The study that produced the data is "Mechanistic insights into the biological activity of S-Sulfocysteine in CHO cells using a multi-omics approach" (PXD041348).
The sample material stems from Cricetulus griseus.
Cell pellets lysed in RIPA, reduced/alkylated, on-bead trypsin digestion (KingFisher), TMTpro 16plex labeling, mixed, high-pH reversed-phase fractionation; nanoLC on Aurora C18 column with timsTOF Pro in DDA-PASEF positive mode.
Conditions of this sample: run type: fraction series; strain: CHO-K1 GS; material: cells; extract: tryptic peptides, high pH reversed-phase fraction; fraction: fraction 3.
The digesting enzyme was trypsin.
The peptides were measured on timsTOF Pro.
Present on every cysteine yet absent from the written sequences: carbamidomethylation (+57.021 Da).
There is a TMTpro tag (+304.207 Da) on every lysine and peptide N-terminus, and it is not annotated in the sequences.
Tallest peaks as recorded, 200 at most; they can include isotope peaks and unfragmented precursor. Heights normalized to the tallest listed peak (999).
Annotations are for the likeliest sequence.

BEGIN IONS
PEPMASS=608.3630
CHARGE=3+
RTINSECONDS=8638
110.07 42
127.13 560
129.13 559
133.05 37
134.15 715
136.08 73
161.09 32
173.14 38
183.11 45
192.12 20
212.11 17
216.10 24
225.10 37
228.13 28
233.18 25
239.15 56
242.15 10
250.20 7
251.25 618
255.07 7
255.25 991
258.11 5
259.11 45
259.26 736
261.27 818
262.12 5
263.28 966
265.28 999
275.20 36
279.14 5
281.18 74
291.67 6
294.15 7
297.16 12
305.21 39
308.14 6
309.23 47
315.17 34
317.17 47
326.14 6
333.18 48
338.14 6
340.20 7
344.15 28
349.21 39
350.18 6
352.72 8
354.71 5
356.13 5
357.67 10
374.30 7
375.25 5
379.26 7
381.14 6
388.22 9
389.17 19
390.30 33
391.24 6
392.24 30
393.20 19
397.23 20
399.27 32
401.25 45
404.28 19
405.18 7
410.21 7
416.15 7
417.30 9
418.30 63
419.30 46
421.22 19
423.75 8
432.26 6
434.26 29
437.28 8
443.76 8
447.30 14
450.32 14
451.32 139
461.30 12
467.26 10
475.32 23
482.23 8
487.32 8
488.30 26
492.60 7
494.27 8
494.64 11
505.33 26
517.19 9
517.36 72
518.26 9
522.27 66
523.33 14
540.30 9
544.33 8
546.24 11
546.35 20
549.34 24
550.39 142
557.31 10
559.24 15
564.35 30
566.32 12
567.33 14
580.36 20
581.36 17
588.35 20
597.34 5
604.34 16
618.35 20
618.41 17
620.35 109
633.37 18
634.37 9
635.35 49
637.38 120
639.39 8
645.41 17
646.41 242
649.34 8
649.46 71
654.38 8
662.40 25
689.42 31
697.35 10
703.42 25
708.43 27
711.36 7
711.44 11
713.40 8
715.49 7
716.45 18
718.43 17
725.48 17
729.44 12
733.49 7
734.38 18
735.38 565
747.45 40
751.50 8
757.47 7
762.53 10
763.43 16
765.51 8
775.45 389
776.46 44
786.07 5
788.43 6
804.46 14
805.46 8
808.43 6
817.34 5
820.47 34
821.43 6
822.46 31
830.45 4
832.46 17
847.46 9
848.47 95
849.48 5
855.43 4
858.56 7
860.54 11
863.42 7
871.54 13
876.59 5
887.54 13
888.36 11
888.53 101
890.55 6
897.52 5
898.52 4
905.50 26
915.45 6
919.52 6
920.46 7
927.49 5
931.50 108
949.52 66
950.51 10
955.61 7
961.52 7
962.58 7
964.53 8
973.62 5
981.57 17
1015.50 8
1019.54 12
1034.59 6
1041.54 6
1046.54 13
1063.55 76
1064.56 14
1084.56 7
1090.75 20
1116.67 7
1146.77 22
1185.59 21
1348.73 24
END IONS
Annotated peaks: y1 +K (451.32); y2 +E (580.36); y3 +G (637.38); y4²⁺ +A (354.71); y5 +N (822.46); b1 +L (418.30); b2 +V (517.36); b3 +E (646.41); b4 +E (775.45); b5 +L (888.53); y3-NH3 (620.35); y5-H2O (804.46); a1 (390.30); a3 (618.41); a5 (860.54); whole tag (305.21); tag reporter (127.13); tag reporter (129.13); tag reporter (134.15); b4 iso1 (776.46); y5-H2O iso1 (805.46)
Peptide call: LVEELINAGEK 90%
Calculated monoisotopic mass: 1822.0697 Da; Matched intensity: 27%; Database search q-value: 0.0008; Neutral mass: 1822.067 Da